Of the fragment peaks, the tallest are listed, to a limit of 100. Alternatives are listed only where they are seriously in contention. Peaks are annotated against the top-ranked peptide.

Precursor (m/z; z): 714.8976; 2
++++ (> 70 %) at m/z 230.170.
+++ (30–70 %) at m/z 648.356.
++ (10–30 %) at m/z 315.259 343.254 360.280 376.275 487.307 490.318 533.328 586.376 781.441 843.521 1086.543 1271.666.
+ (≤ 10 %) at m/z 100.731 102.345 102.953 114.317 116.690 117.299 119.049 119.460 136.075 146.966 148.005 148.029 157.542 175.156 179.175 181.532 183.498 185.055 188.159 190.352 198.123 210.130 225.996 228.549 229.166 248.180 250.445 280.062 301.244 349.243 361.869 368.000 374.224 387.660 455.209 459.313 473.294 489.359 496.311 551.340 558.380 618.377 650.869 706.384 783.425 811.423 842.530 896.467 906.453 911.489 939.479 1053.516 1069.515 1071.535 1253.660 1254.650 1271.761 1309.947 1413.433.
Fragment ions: y(1) +K[TMT6plex] (376.275); y(2) +N (490.318); y(3) +Q (618.377); y(4) +Y (781.441); y(5) +D (896.467); y(6) +W[Trp->Kynurenin] (1086.543); b(1) +[TMT6plex]-I (343.254); b(2) +W[Trp->Kynurenin] (533.328); b(3) +D (648.356); b(4) +Y (811.423); b(5) +Q (939.479); b(6) +N (1053.516); y(2)-17 (473.294); y(6)-17 (1069.515); a(1) (315.259); a(4) (783.425); prec-17(2+) (706.384); Y immonium (136.075); intact tag (230.170)
Match: [TMT6plex]-IW[Trp->Kynurenin]DYQNK[TMT6plex]
Posterior probability: 0.90
Modified residues: a TMT 6/10/11-plex tag on the N-terminus, oxidation to kynurenine on W2 and a TMT 6/10/11-plex tag on K7; Precursor error: -0.6 ppm; Explained intensity: 53%; Backbone bonds with an ion: 6 of 6; Protein match: Coatomer subunit beta' (Copb2, O55029); Position in protein: 213-219; Measured neutral mass: 1427.781 Da; Order taken from the database: none

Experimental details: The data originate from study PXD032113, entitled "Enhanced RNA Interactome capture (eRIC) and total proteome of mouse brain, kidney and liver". The sample was obtained from Mus musculus. Sample details: strain: C57BL/6J; genotype: wild type. The protease here was trypsin. Instrument: Orbitrap Fusion Lumos.